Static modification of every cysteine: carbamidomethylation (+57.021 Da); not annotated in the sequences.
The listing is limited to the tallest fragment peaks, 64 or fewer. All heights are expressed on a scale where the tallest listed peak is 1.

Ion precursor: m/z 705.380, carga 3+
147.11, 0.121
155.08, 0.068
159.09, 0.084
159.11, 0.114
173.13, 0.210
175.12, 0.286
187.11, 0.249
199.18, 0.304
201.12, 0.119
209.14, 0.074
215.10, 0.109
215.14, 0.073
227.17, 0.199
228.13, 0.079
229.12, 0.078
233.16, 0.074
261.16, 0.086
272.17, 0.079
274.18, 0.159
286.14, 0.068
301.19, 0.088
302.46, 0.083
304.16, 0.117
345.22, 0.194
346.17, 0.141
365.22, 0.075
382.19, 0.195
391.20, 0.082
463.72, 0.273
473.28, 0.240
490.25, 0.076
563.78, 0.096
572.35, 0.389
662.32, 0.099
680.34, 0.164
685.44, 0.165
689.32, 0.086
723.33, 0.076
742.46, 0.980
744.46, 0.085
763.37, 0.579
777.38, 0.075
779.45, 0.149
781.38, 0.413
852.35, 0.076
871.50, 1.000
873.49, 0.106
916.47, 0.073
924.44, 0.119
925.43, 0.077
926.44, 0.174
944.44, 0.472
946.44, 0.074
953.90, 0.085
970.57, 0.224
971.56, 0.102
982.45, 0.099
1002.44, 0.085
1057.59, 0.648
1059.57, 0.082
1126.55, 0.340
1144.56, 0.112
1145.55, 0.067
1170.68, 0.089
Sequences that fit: {"HVGADSLTYLSVEGLVQAVR": "almost certain"}
Modified residues: none | Monoisotopic mass: 2113.1168 Da | Source protein: Amidophosphoribosyltransferase (100122121, A0A7M7HC93) | Observed mass: 2113.118 Da | Residues whose order the peaks leave open: H1-L7
What each peak is: 159.11 = int SV-CO; 173.13 = int SL-CO; 175.12 = y1; 187.11 = int SV; 201.12 = int SL; 209.14 = a2; 215.14 = int LT; 228.13 = int VQ; 229.12 = int VE; 274.18 = y2; 286.14 = int VEG; 345.22 = y3; 382.19 = b8-H2O++; 391.20 = b8++; 463.72 = b9-H2O++; 473.28 = y4; 563.78 = b11-H2O++; 572.35 = y5; 662.32 = b7-H2O; 680.34 = b7; 685.44 = y6; 742.46 = y7; 763.37 = b8-H2O; 781.38 = b8; 871.50 = y8; 926.44 = b9-H2O; 944.44 = b9; 970.57 = y9; 1057.59 = y10; 1126.55 = b11-H2O; 1144.56 = b11; 1170.68 = y11

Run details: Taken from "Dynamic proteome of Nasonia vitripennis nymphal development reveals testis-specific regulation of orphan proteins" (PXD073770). The sample was sourced from Nasonia vitripennis. Protease for the digest: trypsin. Run on Q Exactive HF.